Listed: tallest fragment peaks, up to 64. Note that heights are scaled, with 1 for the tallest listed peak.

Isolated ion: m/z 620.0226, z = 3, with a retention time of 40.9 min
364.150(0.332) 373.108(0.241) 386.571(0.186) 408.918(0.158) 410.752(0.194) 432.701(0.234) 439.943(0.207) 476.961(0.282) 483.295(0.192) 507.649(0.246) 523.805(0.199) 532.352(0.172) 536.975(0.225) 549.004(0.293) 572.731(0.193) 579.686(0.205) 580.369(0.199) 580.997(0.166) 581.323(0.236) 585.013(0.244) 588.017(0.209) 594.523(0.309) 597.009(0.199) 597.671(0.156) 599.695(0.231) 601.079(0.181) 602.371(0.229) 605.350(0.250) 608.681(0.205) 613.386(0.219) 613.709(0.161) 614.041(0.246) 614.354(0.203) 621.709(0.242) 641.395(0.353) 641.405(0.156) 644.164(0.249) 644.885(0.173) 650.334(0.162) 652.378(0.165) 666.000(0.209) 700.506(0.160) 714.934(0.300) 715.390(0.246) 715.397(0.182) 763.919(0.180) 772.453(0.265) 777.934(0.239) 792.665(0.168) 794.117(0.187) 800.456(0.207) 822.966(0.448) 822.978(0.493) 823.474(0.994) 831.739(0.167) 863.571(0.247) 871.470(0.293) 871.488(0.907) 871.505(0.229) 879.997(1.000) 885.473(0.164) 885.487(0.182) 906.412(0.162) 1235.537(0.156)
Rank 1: VNTDFAFSLYKKLALK (0.99)
PTMs: none | Elemental formula: C89H140N20O23 | Theoretical neutral mass: 1857.0400 Da | Mass error: +3.2 ppm | Backbone bonds with an ion: 8 of 15 | Taxon: Mus musculus | Residues whose order the peaks leave open: A6-F7, S8-L9, K11-K16
Ion assignments:
  700.506 y6
  863.571 y7 +Y
  532.352 y9++ +SL
  641.405 y11++ +AF
  714.934 y12++ +F
  772.453 y13++ +D
  822.966 y14++ +T
  879.997 y15++ +N
  871.488 y15-NH3++
  614.354 p-NH3+++
  364.150 int TDF

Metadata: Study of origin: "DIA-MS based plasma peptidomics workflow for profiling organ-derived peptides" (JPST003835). Sample organism: Mus musculus. Conditions of this sample: material: liver; extract: endogenous peptide extract. A protease was not used on the sample before the peptides were measured. Data were collected on timsTOF HT.